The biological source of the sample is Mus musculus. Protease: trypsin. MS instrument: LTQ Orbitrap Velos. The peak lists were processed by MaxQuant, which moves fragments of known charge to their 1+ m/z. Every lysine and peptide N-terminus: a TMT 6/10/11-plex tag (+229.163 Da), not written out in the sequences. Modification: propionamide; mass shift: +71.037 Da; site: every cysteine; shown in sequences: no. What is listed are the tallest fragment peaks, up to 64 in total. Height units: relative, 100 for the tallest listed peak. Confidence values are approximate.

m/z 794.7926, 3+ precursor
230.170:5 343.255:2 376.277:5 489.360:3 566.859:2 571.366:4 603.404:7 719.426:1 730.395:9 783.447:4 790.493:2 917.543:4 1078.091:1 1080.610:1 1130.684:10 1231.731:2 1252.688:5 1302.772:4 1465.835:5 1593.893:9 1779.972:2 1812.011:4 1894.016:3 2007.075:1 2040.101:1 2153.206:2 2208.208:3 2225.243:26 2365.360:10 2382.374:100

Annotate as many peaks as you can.
230.170: tag ion | 343.255: b1 | 376.277: y1 | 489.360: y2 | 571.366: b3 | 603.404: y3 | 917.543: y5 | 1080.610: y6 | 1130.684: b6 | 1231.731: b7 | 1252.688: y8 | 1302.772: b8 | 1465.835: b9 | 1593.893: b10 | 1779.972: b11 | 1812.011: y11 | 1894.016: b12 | 2382.374: precursor

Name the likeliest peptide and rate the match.
LLDKSDTAYQWNLK (99%)

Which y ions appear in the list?
y1, y2, y3, y5, y6, y8 and y11.